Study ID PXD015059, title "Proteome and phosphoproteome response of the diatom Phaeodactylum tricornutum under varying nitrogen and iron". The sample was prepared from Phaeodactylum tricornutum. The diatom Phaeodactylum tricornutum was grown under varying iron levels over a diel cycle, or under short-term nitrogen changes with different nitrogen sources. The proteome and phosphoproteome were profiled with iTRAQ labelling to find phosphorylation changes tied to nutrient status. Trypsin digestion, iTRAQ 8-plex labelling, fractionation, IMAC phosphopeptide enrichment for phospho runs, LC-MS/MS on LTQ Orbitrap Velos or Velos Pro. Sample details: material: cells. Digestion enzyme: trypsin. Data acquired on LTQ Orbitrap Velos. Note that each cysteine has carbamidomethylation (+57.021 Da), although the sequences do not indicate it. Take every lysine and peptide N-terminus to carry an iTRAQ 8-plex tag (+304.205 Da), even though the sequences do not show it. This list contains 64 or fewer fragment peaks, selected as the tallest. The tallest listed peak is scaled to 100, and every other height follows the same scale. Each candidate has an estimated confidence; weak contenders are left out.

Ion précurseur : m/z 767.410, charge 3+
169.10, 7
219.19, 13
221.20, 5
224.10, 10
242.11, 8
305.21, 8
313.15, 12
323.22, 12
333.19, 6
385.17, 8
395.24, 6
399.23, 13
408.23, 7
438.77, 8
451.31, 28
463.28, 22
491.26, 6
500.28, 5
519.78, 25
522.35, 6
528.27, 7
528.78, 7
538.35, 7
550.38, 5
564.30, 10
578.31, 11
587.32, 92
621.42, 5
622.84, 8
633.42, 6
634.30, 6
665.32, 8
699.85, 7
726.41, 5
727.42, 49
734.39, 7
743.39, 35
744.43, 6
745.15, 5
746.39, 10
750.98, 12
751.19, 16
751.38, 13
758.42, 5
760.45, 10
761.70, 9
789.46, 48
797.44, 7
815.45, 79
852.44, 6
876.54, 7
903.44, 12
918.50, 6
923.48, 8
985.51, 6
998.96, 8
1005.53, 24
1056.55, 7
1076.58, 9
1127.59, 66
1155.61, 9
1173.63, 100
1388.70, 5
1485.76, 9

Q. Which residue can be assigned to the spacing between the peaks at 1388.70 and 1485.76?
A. Observed 97.06, residue mass 97.05, matched to proline (P).

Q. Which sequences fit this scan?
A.
* SAPPSAPSGAPASQ(deam)PVFLGTR (very strong, 99%)

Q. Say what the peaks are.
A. 333.19: y3; 789.46: y7; 395.24: y7++; 918.50: y8; 1005.53: y9; 1076.58: y10; 1173.63: y11; 587.32: y11++; 622.84: y12++; 1388.70: y14; 1485.76: y15; 743.39: y15++; 463.28: b2; 744.43: b5; 815.45: b6; 1056.55: b9; 1127.59: b10; 1155.61: y11-H2O; 578.31: y11-H2O++; 734.39: y15-H2O++; 726.41: b5-H2O; 797.44: b6-H2O; 169.10: int(AP); 224.10: int(PSG-H2O); 242.11: int(PSG); 313.15: int(APSG); 385.17: int(PASQ(deam)); 305.21: tag ion

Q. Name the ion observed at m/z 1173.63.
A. The ion y11 accounts for m/z 1173.63: the last 11 residues (PASQPVFLGTR), charge 1+.

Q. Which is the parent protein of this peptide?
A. dihydrolipoyllysine-residue succinyltransferase (PTTT1_LOCUS31782, A0A8J9SZL0), residues 125 to 145.

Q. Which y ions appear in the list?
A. y3, y7, y8, y9, y10, y11, y12, y14 and y15.